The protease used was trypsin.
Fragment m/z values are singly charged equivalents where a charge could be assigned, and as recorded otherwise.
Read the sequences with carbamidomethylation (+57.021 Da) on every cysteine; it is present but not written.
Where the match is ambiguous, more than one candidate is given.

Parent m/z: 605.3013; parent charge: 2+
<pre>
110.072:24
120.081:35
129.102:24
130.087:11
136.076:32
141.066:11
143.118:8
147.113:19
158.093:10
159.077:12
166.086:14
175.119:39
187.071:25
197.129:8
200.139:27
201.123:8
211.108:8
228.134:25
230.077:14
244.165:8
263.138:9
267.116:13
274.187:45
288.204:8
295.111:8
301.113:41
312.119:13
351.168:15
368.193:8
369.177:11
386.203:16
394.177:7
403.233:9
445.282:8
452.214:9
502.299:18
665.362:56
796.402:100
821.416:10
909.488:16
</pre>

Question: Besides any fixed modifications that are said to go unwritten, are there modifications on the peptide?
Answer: No reportable modification.

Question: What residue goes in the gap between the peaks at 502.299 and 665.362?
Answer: With a residue mass of 163.063, tyrosine (Y) matches the gap of 163.063.

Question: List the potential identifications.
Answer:
1) ADNIMYVEVR | 99%

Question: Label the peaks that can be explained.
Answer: Y immonium at 136.076, y1-NH3 at 158.093, a2 at 159.077, y1 at 175.119, b2 at 187.071, int. NI-CO at 200.139, int. NI at 228.134, int. DN at 230.077, int. YV at 263.138, int. MY-CO at 267.116, y2 at 274.187, int. MY at 295.111, b3 at 301.113, y3-NH3 at 386.203, int. MYV at 394.177, y3 at 403.233, y4 at 502.299, y5 at 665.362, y6 at 796.402, y7 at 909.488

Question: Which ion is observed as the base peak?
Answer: m/z 796.402, ion y6, the last 6 residues (MYVEVR), charge 1+.

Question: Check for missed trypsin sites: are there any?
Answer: No missed sites.

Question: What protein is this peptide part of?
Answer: Adenosine deaminase (SFRICE_006874, A0A2H1VBV3, Spodoptera frugiperda), residues 226 to 235 (shared; other genes: 2).